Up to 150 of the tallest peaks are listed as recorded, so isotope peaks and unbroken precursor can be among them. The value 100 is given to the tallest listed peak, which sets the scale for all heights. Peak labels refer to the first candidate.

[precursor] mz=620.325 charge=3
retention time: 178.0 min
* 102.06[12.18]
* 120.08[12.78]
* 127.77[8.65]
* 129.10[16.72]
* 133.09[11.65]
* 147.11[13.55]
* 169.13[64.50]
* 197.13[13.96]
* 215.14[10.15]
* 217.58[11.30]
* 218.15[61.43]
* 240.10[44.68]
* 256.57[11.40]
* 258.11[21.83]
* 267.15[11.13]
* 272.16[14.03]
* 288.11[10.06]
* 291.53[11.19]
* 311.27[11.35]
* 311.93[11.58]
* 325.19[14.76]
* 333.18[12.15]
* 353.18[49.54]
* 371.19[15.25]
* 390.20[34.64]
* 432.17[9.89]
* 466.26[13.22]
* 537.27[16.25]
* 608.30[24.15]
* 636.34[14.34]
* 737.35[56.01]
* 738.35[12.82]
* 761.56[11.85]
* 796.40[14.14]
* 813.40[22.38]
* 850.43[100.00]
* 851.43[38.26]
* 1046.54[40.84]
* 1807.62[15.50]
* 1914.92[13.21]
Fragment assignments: y1 147.11 | y2 218.15 | y3 333.18 | y4 390.20 | y5 537.27 | y6 608.30 | y7 737.35 | y8 850.43 | y10 1046.54 | b2 258.11 | b3 371.19 | b7 813.40 | y1-H2O 129.10 | b2-H2O 240.10 | b3-H2O 353.18 | b4-H2O 466.26 | a1 102.06 | int PV-CO 169.13 | int PV 197.13 | immonium F 120.08 | y7 isotope 738.35 | y8 isotope 851.43
Proposed peptide: EQLLQSNPVLEAFGN(+0.98)AK [99%]
Modified residues: deamidation on N15
Theoretical neutral mass: 1857.9472 Da
Bond coverage: 11 of 16
Measured neutral mass: 1857.953 Da
Order taken from the database: E1-Q2, L4-N7, P8-V9

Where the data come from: The sample was prepared from Homo sapiens. Experimental condition: method: Q Exactive, LC-MS/MS. The enzyme used for digestion was trypsin. Fragmentation was done with HCD.